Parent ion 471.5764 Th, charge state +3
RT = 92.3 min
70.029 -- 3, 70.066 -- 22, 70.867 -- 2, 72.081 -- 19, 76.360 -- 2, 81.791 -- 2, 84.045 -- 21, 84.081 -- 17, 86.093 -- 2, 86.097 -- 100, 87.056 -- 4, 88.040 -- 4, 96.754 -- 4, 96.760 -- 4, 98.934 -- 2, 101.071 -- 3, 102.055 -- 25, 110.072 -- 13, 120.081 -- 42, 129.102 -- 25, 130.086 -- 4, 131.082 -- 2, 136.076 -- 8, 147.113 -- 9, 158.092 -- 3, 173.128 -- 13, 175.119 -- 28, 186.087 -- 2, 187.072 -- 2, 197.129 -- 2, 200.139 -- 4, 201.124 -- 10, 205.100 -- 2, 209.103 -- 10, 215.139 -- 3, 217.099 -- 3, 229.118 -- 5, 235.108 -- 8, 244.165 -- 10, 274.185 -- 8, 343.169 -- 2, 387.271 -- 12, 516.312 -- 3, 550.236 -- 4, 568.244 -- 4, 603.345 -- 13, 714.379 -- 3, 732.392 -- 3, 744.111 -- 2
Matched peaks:
y1 +R: 175.119
y2 +V: 274.185
y3 +L: 387.271
y4 +E: 516.312
y5 +S: 603.345
y6 +E: 732.392
b2 +AH: 209.103
b6: 568.244
y1-NH3: 158.092
y6-H2O: 714.379
b6-H2O: 550.236
SL-CO internal: 173.128
GQ internal: 186.087
SL internal: 201.124
imm(V): 72.081
imm(E-H2O): 84.045
imm(L/I): 86.097
imm(Q): 101.071
imm(E): 102.055
imm(H): 110.072
Rank 1: AHGQSSLESELVR, probability 0.99
Matched intensity: 60%
Order not fixed by the main ion series: A1-H2, G3-S6

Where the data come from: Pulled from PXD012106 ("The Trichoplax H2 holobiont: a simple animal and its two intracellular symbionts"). The biological material was derived from Trichoplax sp. H2. The sample: material: whole animals. Digestion protease: trypsin. These are HCD spectra acquired on Q Exactive.